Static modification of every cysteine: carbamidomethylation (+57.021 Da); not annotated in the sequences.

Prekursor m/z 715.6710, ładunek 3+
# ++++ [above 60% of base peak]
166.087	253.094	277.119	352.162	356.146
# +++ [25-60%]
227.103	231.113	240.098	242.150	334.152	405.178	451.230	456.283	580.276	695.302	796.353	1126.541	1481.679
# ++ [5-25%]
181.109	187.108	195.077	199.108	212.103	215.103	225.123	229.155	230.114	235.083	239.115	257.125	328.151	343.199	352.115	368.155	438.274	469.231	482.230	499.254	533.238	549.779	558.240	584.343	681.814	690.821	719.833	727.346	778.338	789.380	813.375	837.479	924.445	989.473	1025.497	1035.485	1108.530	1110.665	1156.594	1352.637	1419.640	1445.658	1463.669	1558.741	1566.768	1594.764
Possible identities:
  HDVVEDTKTTPEEIQQEF (high)
Intensity explained: 71%; Protein: Guanosine-3',5'-bis(diphosphate) 3'-pyrophosphohydrolase MESH1 (CELE_ZK909.3, O18307); Protein's organism: Caenorhabditis elegans; Precursor neutral mass: 2143.991 Da
Labelled peaks: 166.087 is y1; 187.108 is internal DV-CO; 199.108 is internal TP; 215.103 is internal DV; 227.103 is internal PE; 235.083 is b2-H2O; 242.150 is internal IQ; 253.094 is b2; 257.125 is internal QQ; 277.119 is y2-H2O; 328.151 is internal TPE; 334.152 is b3-H2O; 352.162 is b3; 356.146 is internal PEE; 405.178 is y3-H2O; 451.230 is b4; 469.231 is internal PEEI; 499.254 is internal EIQQ; 533.238 is y4-H2O; 580.276 is b5; 695.302 is b6; 778.338 is b7-H2O; 796.353 is b7; 924.445 is b8; 1025.497 is b9; 1108.530 is b10-H2O; 1126.541 is b10; 1352.637 is b12; 1463.669 is b13-H2O; 1481.679 is b13; 1566.768 is a14; 1594.764 is b14

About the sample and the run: Origin (species): Caenorhabditis elegans. Experimental condition: strain: syp-4::ha(ie29); gfp::cosa-1(meIs8); genotype: HA-tagged SYP-4, GFP-tagged COSA-1; material: meiotic nuclei from germline; time: young adult (48 hours after L1); medium: peptone-enriched nematode growth medium with E. coli OP50; treatment: bait: anti-HA antibody (SYP-4::HA); extract: anti-HA immunoprecipitation, in-gel digestion. Digestion: chymotrypsin.